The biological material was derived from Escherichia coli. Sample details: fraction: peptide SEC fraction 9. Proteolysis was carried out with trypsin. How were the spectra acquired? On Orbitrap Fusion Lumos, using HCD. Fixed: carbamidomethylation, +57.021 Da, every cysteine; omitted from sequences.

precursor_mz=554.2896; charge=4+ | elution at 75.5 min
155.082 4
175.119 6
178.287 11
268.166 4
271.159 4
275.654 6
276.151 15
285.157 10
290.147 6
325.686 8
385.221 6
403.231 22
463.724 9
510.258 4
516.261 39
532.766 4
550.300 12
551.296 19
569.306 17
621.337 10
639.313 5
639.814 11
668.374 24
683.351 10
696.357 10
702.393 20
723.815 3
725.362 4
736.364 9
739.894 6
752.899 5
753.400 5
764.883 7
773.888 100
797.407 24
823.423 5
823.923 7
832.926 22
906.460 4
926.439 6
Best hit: KGAQPSVPWREEIDAFLDR, very high, 99%
Molecular formula: C99H152N28O30
Bond coverage: 11 of 18
Protein: Ribokinase (rbsK, P0A9J7)
Organism: Escherichia coli
What each peak is:
175.119 y1
290.147 y2
403.231 y3
550.300 y4
275.654 y4^2+
621.337 y5
736.364 y6
725.362 y11^2+
773.888 y12^2+
516.261 y12^3+
823.423 y13^2+
385.221 b4
569.306 b6
285.157 b6^2+
668.374 b7
683.351 b12^2+
739.894 b13^2+
797.407 b14^2+
832.926 b15^2+
906.460 b16^2+
764.883 y12-H2O^2+
551.296 b6-H2O
276.151 b6-H2O^2+
325.686 b7-H2O^2+
823.923 b15-H2O^2+